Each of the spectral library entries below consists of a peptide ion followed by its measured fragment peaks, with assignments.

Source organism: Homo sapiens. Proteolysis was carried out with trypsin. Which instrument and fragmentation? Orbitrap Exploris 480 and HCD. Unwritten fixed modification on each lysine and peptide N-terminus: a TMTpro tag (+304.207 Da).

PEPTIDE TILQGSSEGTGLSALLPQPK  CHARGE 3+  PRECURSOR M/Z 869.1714
- 110.07, 11
- 112.05, 2
- 112.09, 2
- 115.09, 7
- 120.08, 14
- 136.08, 10
- 143.12, 2 = int(GL-CO)
- 152.06, 2
- 155.08, 3
- 158.09, 3
- 159.08, 5 = int(GT)
- 159.09, 7
- 171.11, 2 = int(GL)
- 173.15, 2
- 175.12, 10
- 183.15, 3
- 185.09, 2
- 198.09, 3 = int(GTG-H2O)
- 198.12, 5 = int(PQ-CO)
- 199.07, 2 = int(SE-H2O)
- 199.11, 3
- 201.12, 4 = int(LS)
- 212.10, 2
- 216.10, 2 = int(GTG)
- 217.08, 2 = int(SE)
- 226.12, 17 = int(PQ)
- 226.66, 3
- 230.17, 11
- 232.18, 3
- 233.18, 4
- 235.12, 2
- 240.13, 2 = int(GLS-H2O)
- 258.14, 3 = int(GLS)
- 270.15, 2
- 272.16, 3 = int(TGL)
- 274.10, 2 = int(SEG)
- 274.69, 2 = y2++
- 305.21, 14 = cleaved tag
- 311.17, 2
- 316.72, 3
- 319.21, 2
- 323.23, 3
- 329.71, 2
- 348.26, 2
- 362.24, 2
- 380.75, 3
- 387.25, 3 = y4++
- 388.29, 10
- 390.30, 2
- 404.28, 2
- 406.26, 7 = b1
- 409.26, 8
- 418.30, 5
- 451.32, 19 = y1
- 478.28, 2
- 487.29, 5
- 519.35, 15 = b2
- 547.37, 5
- 548.37, 100 = y2
- 551.81, 6
- 566.33, 2
- 571.31, 2
- 574.31, 2
- 580.32, 3
- 590.35, 2
- 612.83, 3
- 621.84, 2
- 622.33, 2
- 630.84, 3
- 632.43, 22 = b3
- 639.85, 4
- 645.35, 3
- 650.35, 2
- 658.42, 2 = y3-H2O
- 659.35, 5
- 659.41, 4 = y3-NH3
- 668.36, 3
- 676.43, 3 = y3
- 713.39, 2
- 732.49, 2 = a4
- 738.45, 3
- 750.41, 3
- 760.49, 22 = b4
- 773.48, 38 = y4
- 812.46, 2
- 817.51, 11 = b5
- 847.46, 5
- 876.55, 2 = a6
- 886.57, 4 = y5
- 904.54, 14 = b6
- 973.57, 3 = b7-H2O
- 991.58, 7 = b7
- 1120.62, 9 = b8
- 1177.64, 3 = b9
- 1190.55, 3
- 1278.69, 4 = b10
- 1290.63, 3
- 1335.71, 5 = b11
- 1712.88, 2
- 2469.13, 3
How sure: 99%

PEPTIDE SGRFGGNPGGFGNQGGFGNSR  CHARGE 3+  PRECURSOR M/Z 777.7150
- 110.07, 18
- 112.05, 10
- 112.09, 12 = Imm-R-NH3
- 115.09, 7
- 120.08, 46 = Imm-F
- 136.06, 9
- 136.08, 9
- 138.06, 5
- 152.06, 8
- 155.08, 9
- 156.08, 4
- 158.09, 14 = y1-NH3
- 169.10, 4
- 172.07, 4
- 175.12, 40 = y1
- 179.17, 7
- 186.09, 4
- 198.09, 4
- 205.10, 4
- 212.10, 8 = int(PGG)
- 226.12, 5
- 226.67, 6
- 229.13, 4
- 230.11, 4
- 230.17, 24
- 232.18, 7
- 233.18, 17
- 245.12, 5 = y2-NH3
- 262.15, 9 = y2
- 305.21, 38 = cleaved tag
- 309.12, 3
- 323.17, 4
- 323.23, 12
- 359.17, 9 = y3-NH3
- 376.19, 5 = y3
- 388.29, 22
- 392.25, 4 = b1
- 399.16, 3
- 405.31, 4
- 433.22, 9 = y4
- 451.32, 29
- 513.21, 5
- 522.36, 3
- 530.23, 6 = int(PGGFGN)
- 548.37, 100
- 552.37, 6
- 579.38, 6
- 580.28, 5 = y5
- 580.37, 3
- 588.34, 7 = b3-NH3
- 596.31, 11 = b10++
- 637.31, 8 = y6
- 663.40, 5
- 673.38, 4
- 676.32, 5 = y14++
- 678.46, 3
- 694.33, 20 = y7
- 752.41, 4
- 755.38, 7 = b13++
- 760.41, 5
- 804.37, 4 = y8-H2O
- 805.36, 6 = y8-NH3
- 807.37, 5
- 820.39, 5
- 822.39, 11 = y8
- 825.40, 6
- 832.37, 5
- 876.42, 6 = b16++
- 897.45, 5
- 902.37, 3
- 919.40, 6 = y9-NH3
- 935.50, 6
- 936.43, 5 = y9
- 963.50, 10 = b7-NH3
- 976.42, 4 = y10-NH3
- 980.52, 6 = b7
- 993.45, 21 = y10
- 1070.99, 4
- 1076.99, 6
- 1077.49, 13
- 1079.00, 12
- 1085.50, 10
- 1086.00, 24
- 1088.01, 29
- 1088.51, 46
- 1102.51, 5
- 1140.52, 6 = y11
- 1155.58, 4
- 1197.54, 12 = y12
- 1237.53, 3 = y13-NH3
- 1254.55, 12 = y13
- 1334.59, 8 = y14-NH3
- 1338.68, 4 = b11
- 1351.61, 44 = y14
- 1393.78, 4
- 1398.79, 5
- 1465.66, 4 = y15
- 1522.68, 4 = y16
- 1579.71, 8 = y17
- 1726.77, 7 = y18
How sure: 99%

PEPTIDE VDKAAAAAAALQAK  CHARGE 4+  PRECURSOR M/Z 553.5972
- 110.07, 30
- 115.09, 7 = int(AA-CO)
- 116.38, 3
- 120.08, 40
- 136.08, 17
- 143.08, 10 = int(AA)
- 155.08, 14
- 157.10, 4
- 157.13, 8 = int(AL-CO)
- 166.97, 10
- 169.13, 4
- 172.11, 4 = int(QA-CO)
- 175.12, 19
- 178.38, 4
- 182.09, 5
- 185.09, 3
- 185.13, 5 = int(AL)
- 194.65, 5
- 200.10, 4 = int(QA)
- 214.12, 5 = int(AAA)
- 226.16, 4 = y1++
- 230.17, 20
- 233.18, 14
- 242.15, 12 = int(LQ)
- 281.64, 4
- 305.21, 28 = cleaved tag
- 315.98, 4
- 316.71, 13
- 323.22, 5
- 333.78, 4
- 341.55, 12
- 360.68, 4
- 365.23, 16
- 376.29, 5 = a1
- 386.93, 4
- 388.29, 15
- 388.91, 19
- 404.28, 12 = b1
- 412.59, 9
- 420.24, 9
- 428.78, 4
- 448.63, 4
- 451.32, 89 = y1
- 461.30, 5
- 476.31, 17 = b3++
- 477.26, 4
- 511.83, 43 = b4++
- 519.31, 12 = b2
- 521.35, 7
- 522.36, 66 = y2
- 540.34, 4
- 546.84, 6
- 547.35, 57 = b5++
- 568.86, 4
- 582.36, 11
- 582.80, 4
- 582.87, 81 = b6++
- 598.39, 16
- 604.39, 11
- 605.32, 8
- 617.88, 14
- 618.38, 100 = b7++
- 633.39, 24 = y3-NH3
- 638.78, 4
- 640.41, 5
- 650.42, 30 = y3
- 653.40, 6
- 653.90, 68 = b8++
- 669.42, 10
- 673.38, 5
- 689.42, 52 = b9++
- 720.35, 24
- 724.94, 22 = b10++
- 859.53, 5
- 890.45, 14
- 903.53, 5
- 1217.69, 6
- 1293.76, 6
- 1713.01, 5
How sure: 99%

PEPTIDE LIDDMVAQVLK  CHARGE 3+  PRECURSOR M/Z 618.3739
- 120.08, 5
- 143.12, 3 = int(VA-CO)
- 171.11, 4 = int(VA)
- 173.15, 1
- 175.12, 1
- 179.17, 1
- 182.13, 2
- 182.40, 1
- 183.08, 4
- 183.11, 4
- 185.17, 1
- 200.10, 13 = int(AQ)
- 200.11, 1
- 200.14, 6 = int(QV-CO)
- 203.12, 1
- 205.03, 1
- 208.29, 1
- 210.12, 2
- 212.16, 1
- 226.66, 1
- 226.67, 3
- 228.13, 2 = int(QV)
- 230.17, 9
- 231.06, 3 = int(DD)
- 233.18, 3
- 254.15, 1
- 282.15, 2
- 285.10, 1
- 299.17, 4 = int(VAQ)
- 305.21, 7 = cleaved tag
- 314.82, 1
- 344.15, 2 = int(IDD)
- 381.22, 1
- 381.72, 2
- 388.29, 4
- 390.30, 4 = a1
- 418.30, 16 = b1
- 446.74, 1
- 450.32, 1
- 451.32, 45 = y1
- 461.30, 1
- 497.24, 1
- 500.48, 1
- 531.38, 13 = b2
- 559.16, 1
- 563.40, 3
- 564.40, 51 = y2
- 601.20, 1
- 646.41, 10 = b3
- 663.47, 16 = y3
- 671.55, 1
- 753.48, 1
- 760.44, 5
- 761.44, 100 = b4
- 774.51, 3 = y4-NH3
- 791.53, 3 = y4
- 862.57, 3 = y5
- 864.48, 8 = a5
- 891.48, 3
- 892.48, 63 = b5
- 963.55, 3 = a6
- 991.54, 11 = b6
- 1062.58, 6 = b7
- 1079.61, 1
- 1190.65, 2 = b8
- 1720.49, 1
- 1835.08, 1
How sure: 99%